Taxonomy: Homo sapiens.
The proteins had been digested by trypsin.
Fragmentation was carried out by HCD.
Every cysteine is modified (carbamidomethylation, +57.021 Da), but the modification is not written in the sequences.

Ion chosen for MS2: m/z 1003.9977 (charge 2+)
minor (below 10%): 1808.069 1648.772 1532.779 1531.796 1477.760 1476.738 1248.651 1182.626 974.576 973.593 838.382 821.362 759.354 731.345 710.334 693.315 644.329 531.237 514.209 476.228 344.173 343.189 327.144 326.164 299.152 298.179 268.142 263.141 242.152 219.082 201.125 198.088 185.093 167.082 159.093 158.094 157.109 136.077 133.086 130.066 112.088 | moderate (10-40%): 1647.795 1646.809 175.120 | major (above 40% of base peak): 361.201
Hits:
- DMQRVEPSLLQYADWR - 90%
Organism: Homo sapiens
Measured neutral mass: 2005.981 Da
Order not shown by the fragments: D1-R4, V5-E6, P7-L10, Y12-A13
Assignments:
112.088  immonium R-NH3
136.077  immonium Y
157.109  y1-H2O+
158.094  y1-NH3+
159.093  immonium W
167.082  internal PS-H2O
175.120  y1+
185.093  internal PS
201.125  internal SL
219.082  a2+
242.152  internal LQ
298.179  internal PSL
343.189  y2-H2O+
344.173  y2-NH3+
361.201  y2+
476.228  y3+
514.209  b4-NH3+
531.237  b4+
693.315  y5-NH3+
710.334  y5+
759.354  b6+
821.362  y6-NH3+
838.382  y6+
1248.651  y10+
1476.738  y12+
1531.796  b13+
1646.809  b14+